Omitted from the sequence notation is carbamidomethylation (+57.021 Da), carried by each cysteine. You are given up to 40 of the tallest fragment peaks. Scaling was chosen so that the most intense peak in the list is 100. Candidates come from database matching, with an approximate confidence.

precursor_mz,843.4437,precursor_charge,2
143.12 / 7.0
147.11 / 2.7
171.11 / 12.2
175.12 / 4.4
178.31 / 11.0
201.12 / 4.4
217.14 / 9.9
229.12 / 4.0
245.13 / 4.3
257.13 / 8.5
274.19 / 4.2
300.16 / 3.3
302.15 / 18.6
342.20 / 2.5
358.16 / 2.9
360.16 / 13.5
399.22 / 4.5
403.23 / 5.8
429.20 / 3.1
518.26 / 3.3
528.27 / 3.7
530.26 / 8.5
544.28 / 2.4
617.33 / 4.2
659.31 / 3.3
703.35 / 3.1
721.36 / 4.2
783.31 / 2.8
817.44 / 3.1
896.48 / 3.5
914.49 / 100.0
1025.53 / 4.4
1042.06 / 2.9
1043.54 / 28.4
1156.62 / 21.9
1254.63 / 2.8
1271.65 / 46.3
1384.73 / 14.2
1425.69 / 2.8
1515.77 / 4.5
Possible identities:
#1 AVMIDLEPTVVDEVR (confidence 99%)
Elemental formula: C73H124N18O25S
Precursor mass error: +1.3 ppm
Matched intensity: 85%
Bond coverage: 12 of 14
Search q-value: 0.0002
Precursor neutral mass: 1684.873 Da
Fragment matches: 143.12 = a2, 171.11 = b2, 175.12 = y1, 201.12 = internal-TV, 217.14 = internal-MI-CO, 229.12 = internal-ID, 245.13 = internal-MI, 274.19 = y2, 302.15 = b3, 342.20 = internal-IDL, 358.16 = internal-DLE, 360.16 = internal-MID, 403.23 = y3, 518.26 = y4, 530.26 = b5, 617.33 = y5, 817.44 = y7, 896.48 = y8-H2O, 914.49 = y8, 1025.53 = y9-H2O, 1043.54 = y9, 1156.62 = y10, 1254.63 = y11-NH3, 1271.65 = y11, 1384.73 = y12, 1515.77 = y13

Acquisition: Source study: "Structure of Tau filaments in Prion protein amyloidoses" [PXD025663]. The sample originates from Homo sapiens. Protein digestion was performed with trypsin. Note that the data were acquired on Orbitrap Fusion Lumos with HCD fragmentation.